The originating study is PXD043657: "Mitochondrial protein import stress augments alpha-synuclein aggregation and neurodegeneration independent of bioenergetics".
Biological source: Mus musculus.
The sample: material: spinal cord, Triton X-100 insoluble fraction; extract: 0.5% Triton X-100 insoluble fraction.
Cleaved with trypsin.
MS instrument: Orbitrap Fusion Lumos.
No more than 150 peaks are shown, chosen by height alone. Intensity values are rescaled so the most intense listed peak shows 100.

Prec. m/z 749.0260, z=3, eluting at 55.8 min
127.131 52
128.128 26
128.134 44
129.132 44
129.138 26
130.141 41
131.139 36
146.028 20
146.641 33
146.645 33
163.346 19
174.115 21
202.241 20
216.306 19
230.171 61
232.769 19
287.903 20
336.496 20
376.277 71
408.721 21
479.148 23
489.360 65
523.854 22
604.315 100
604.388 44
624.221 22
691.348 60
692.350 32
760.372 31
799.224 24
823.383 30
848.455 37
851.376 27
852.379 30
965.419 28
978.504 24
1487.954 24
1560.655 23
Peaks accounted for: 376.277: y1 | 489.360: y2 | 604.388: y3 | 848.455: y5 | 604.315: b4 | 691.348: b5 | 851.376: b6 | 965.419: b7 | 823.383: a6 | 230.171: whole tag | 127.131: reporter | 128.128: reporter | 128.134: reporter | 129.132: reporter | 129.138: reporter | 130.141: reporter | 131.139: reporter | 692.350: b5 iso1
Interpretation: (+229.16)-GSTESC(+57.02)NTTTEDEDLK(+229.16)
Probability correct: 0.99
Other candidates: none
Elemental formula: C84[13C]8H151N21[15N]2O39S; Monoisotopic mass: 2244.0469 Da; Error: +4.1 ppm; Explained intensity: 64%; From protein: Calcium/calmodulin-dependent protein kinase type II subunit gamma (Camk2g, Q923T9); Residues: 380-395; Measured neutral mass: 2244.056 Da; Residues whose order the peaks leave open: G1-E4, T8-E11, D12-E13